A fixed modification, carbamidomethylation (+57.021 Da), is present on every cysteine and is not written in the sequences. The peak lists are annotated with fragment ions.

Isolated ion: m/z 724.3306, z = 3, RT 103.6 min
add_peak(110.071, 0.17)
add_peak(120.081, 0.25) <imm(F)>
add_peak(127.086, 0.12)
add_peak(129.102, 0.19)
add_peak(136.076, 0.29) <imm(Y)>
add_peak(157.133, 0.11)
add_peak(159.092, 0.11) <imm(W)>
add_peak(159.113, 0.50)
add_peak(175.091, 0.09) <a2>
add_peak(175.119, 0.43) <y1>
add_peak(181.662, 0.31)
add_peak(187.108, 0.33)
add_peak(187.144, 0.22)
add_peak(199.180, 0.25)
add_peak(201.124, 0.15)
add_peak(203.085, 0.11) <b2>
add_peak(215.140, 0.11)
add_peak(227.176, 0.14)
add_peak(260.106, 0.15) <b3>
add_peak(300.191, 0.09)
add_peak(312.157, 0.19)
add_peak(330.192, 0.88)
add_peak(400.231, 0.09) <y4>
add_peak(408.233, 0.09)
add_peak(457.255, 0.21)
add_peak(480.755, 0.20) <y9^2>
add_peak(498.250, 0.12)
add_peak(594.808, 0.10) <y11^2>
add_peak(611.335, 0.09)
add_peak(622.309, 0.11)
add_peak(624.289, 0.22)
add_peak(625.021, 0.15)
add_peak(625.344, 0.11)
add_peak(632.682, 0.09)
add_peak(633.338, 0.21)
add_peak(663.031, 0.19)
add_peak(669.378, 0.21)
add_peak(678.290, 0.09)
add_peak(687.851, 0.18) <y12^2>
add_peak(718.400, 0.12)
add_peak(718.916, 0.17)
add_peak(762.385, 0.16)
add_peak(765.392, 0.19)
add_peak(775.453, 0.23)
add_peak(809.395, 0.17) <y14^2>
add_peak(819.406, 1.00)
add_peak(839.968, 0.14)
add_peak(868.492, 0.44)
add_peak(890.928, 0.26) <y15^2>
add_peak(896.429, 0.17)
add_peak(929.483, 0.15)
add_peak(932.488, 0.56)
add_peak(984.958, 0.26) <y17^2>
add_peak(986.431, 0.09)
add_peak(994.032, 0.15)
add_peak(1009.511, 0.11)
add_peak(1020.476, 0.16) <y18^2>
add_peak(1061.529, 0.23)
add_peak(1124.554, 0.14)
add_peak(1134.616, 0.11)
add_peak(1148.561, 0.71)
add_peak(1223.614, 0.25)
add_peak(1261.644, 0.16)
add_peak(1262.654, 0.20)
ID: MAGMYNEWLDEGFARPGAR - confident, 99%
Chemical formula: C95H139N27O28S2
Theoretical neutral mass: 2169.9724 Da
Precursor error: -1.1 ppm
Bond coverage: 10 of 18
From protein: Putative coenzyme F420-dependent oxidoreductase Rv3520c (Rv3520c, O53565)
Protein positions: 202-220
Protein's organism: Mycobacterium tuberculosis
Neutral mass: 2169.970 Da
Order taken from the database: N6-E7, L9-D10, E11-R15, P16-A18
Probably co-isolated: SVLSELGEMEVVR/2 at m/z 724.38, with 187.108 b2, 300.191 b3, 633.338 y5, 762.385 y6, 819.406 y7, 932.488 y8, 1061.529 y9, 1148.561 y10, 1261.644 y11

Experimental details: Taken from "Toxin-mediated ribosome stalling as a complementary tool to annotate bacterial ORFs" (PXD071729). Taxonomy: Mycobacterium tuberculosis H37Rv. The proteins had been digested by trypsin. The instrument in this experiment was Orbitrap Eclipse.